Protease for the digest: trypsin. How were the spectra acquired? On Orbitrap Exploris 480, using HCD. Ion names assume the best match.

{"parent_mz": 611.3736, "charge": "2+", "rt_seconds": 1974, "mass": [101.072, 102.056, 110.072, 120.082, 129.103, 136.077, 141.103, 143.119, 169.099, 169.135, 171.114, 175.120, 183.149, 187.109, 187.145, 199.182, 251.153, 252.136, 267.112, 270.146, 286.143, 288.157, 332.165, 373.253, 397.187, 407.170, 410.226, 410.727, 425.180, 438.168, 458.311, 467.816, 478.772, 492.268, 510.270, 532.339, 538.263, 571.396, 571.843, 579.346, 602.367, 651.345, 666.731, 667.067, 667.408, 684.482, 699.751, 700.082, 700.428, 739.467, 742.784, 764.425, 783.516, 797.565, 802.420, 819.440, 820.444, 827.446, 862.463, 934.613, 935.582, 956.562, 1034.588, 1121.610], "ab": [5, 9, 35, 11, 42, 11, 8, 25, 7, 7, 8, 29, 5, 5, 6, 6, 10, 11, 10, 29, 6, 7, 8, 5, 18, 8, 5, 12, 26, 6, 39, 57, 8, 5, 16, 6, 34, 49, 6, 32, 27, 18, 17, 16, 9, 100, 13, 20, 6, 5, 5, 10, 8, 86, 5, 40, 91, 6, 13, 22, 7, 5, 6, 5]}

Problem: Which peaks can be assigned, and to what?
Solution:
y1 +R 175.12
y4 +GLI 458.31
y5 +L 571.40
y6 +L 684.48
y7 +L 797.57
y8 +H 934.61
y8^2 467.82
y9^2 +E 532.34
b4 425.18
b5 +L 538.26
b6 +L 651.35
b7 +L 764.43
b4-H2O 407.17
a4 397.19
a5 510.27
precursor-H2O^2 602.37
internal LG-CO 143.12
internal LG 171.11
internal HL 251.15
internal EH 267.11
imm(E) 102.06
imm(H) 110.07

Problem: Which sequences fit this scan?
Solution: GTEHLLLGLIR [99%]

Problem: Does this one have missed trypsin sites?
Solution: The peptide contains none.